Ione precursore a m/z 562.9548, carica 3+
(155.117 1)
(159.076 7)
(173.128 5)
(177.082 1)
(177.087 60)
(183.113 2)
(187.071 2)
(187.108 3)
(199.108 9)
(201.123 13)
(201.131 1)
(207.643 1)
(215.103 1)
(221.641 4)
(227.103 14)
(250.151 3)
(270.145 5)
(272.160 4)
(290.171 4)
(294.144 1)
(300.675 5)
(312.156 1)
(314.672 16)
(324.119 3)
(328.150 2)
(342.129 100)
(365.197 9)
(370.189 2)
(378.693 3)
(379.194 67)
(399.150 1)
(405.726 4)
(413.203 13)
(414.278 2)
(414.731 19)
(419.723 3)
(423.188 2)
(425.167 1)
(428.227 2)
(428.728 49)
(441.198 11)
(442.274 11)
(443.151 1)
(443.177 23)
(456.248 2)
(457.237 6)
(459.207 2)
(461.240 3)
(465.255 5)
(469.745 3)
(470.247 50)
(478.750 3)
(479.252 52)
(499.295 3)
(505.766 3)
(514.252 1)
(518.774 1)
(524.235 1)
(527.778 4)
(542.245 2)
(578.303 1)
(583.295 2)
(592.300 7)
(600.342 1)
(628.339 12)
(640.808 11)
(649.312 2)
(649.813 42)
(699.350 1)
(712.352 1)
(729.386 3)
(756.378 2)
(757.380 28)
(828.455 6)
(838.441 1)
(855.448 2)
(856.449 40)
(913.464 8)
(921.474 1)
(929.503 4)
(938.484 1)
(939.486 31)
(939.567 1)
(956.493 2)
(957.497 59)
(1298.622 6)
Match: (+304.21)-HGEEVTPEDVLSA
Confidence: 99%
Mods: a TMTpro tag on the N-terminus
Calculated monoisotopic mass: 1685.8433 Da
Explained intensity: 87%
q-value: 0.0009
Order not fixed by the main ion series: S12-A13
Peak labels:
mz,ion
159.076,y2-H2O+
173.128,VT-CO internal
177.087,y2+
183.113,VT-H2O internal
187.071,GE internal
187.108,DV-CO internal
199.108,TP internal
201.123,VT internal
215.103,DV internal
221.641,b1++
227.103,PE internal
250.151,b2++
272.160,y3-H2O+
290.171,y3+
314.672,b3++
324.119,PED-H2O internal
328.150,TPE internal
342.129,PED internal
370.189,b4-H2O++
379.194,b4++
414.278,a1+
419.723,b5-H2O++
428.728,b5++
441.198,PEDV internal
442.274,b1+
443.177,TPED internal
459.207,EEVT internal
470.247,b6-H2O++
479.252,b6++
499.295,b2+
518.774,b7-H2O++
527.778,b7++
583.295,b8-H2O++
592.300,b8++
600.342,a3+
628.339,b3+
640.808,b9-H2O++
649.813,b9++
699.350,b10++
712.352,y7-H2O+
729.386,a4+
757.380,b4+
828.455,a5+
838.441,b5-H2O+
856.449,b5+
929.503,a6+
939.486,b6-H2O+
957.497,b6+
1298.622,b9+

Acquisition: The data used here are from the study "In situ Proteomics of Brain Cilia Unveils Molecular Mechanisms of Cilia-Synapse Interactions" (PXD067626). The biological source of the sample is Mus musculus. Experimental condition: extract: streptavidin-enriched biotinylated proteins; fraction: fraction 2. Peptides were generated by digestion with trypsin. Fragmentation | HCD.